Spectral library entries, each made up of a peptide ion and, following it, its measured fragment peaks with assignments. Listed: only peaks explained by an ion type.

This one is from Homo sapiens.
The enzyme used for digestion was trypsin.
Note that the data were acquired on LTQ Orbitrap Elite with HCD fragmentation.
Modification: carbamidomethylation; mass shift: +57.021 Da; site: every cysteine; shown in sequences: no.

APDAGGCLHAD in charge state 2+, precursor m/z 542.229
915.360 / 100.0% y9
141.102 / 78.8% a2
284.124 / 70.8% b3
800.335 / 69.7% y8
729.299 / 69.7% y7
506.709 / 63.7% y10++
342.140 / 60.8% y3
711.280 / 37.8% y7-H2O
169.096 / 35.8% b2
440.193 / 22.0% b9++
782.320 / 21.3% y8-H2O
672.275 / 20.8% y6
Conf.: 0.99

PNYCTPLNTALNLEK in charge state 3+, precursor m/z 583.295
636.245 / 100.0% b5
616.366 / 63.1% y5
618.231 / 61.6% b5-H2O
687.404 / 58.5% y6
902.498 / 56.3% y8
212.103 / 51.7% b2
136.075 / 42.7% immonium Y
535.195 / 35.1% b4
885.463 / 34.7% y8-NH3
503.280 / 34.0% y4
375.164 / 30.9% b3
884.478 / 25.6% y8-H2O
228.134 / 25.3% int. LN
147.112 / 22.9% y1
258.144 / 21.9% y2-H2O
129.102 / 21.7% y1-H2O
389.239 / 20.1% y3
130.086 / 18.1% y1-NH3
325.184 / 15.9% int. PLN
198.087 / 15.9% int. NT-H2O
276.154 / 15.0% y2
216.098 / 14.8% int. NT
608.245 / 12.9% a5
997.574 / 11.0% y9-H2O
846.380 / 10.3% b7
133.042 / 9.3% immonium C(cam)
Conf.: 0.99